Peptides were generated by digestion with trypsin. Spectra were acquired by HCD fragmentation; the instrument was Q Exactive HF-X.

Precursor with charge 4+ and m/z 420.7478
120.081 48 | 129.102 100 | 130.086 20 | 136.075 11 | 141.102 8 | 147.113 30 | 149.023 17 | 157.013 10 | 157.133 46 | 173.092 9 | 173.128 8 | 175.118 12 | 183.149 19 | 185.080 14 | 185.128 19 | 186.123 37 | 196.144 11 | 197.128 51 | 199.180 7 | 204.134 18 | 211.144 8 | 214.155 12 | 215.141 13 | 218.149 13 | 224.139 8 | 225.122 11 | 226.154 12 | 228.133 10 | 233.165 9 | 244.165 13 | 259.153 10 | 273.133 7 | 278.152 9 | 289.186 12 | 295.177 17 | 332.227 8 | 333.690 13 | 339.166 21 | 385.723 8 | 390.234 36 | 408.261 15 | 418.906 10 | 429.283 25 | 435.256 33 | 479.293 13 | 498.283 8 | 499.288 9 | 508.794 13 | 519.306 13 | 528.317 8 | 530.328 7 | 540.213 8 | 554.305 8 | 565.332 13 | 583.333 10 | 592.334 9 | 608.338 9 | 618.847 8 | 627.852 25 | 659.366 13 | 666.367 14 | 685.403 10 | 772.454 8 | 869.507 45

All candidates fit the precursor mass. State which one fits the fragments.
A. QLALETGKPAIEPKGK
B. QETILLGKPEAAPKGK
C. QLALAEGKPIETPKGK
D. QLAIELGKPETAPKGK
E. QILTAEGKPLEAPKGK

C (QLALAEGKPIETPKGK). Per candidate, the matched b and y ions number 7 for A, 5 for B, 13 for C, 7 for D and 5 for E.

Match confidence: 0.99
Assignments: 129.102 -> y1-H2O, 130.086 -> y1-NH3, 147.113 -> y1, 186.123 -> y2-H2O, 204.134 -> y2, 214.155 -> a2, 215.141 -> y4^2, 224.139 -> b2-H2O, 225.122 -> b2-NH3, 295.177 -> b3-H2O, 332.227 -> y3, 408.261 -> b4-H2O, 418.906 -> y12^3, 429.283 -> y4, 435.256 -> y8^2, 479.293 -> b5-H2O, 519.306 -> y10-NH3^2, 530.328 -> y5, 583.333 -> y11-H2O^2, 592.334 -> y11^2, 608.338 -> b6-H2O, 618.847 -> y12-H2O^2, 627.852 -> y12^2, 659.366 -> y6, 666.367 -> b13-NH3^2, 772.454 -> y7, 869.507 -> y8